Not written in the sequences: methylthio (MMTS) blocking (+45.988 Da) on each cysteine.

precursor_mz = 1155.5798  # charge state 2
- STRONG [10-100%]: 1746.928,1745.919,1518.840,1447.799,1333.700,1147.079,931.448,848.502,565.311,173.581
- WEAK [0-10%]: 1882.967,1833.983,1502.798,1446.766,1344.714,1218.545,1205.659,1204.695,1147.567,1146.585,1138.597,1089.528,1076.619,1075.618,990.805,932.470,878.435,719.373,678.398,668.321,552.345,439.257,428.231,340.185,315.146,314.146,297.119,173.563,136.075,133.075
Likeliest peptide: QGQYSPMAIEEQ[Deamidated]VAVIYAGVR
Match confidence: 85%
Not ruled out: something unlisted (confidence 15%)
Modified residues: deamidation on Q12 | Matched intensity: 36% | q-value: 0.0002 | Protein match: ATP synthase F(1) complex subunit alpha, mitochondrial (Atp5f1a, Q03265) | Residues: 473-493 | Observed mass: 2309.145 Da
Fragment annotation: 136.075 -> Y immonium, 297.119 -> b3-NH3, 314.146 -> b3, 565.311 -> y5, 678.398 -> y6, 848.502 -> y8, 1076.619 -> y10, 1146.585 -> parent-H2O 2+, 1147.079 -> parent-NH3 2+, 1205.659 -> y11, 1447.799 -> y13, 1518.840 -> y14, 1746.928 -> y16, 1833.983 -> y17

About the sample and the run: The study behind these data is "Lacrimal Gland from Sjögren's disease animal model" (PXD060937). The origin of the sample is Mus musculus. Recorded for this sample: material: lacrimal gland; strain: NOR/LtJ (NOD-derived); health: Sjögren's disease model (dry eye); time: 38 weeks of age; extract: urea lysate, S-Trap tryptic digest. The peptides come from proteins digested with trypsin. For these measurements the instrument was Orbitrap Fusion ETD and fragmentation was done by HCD.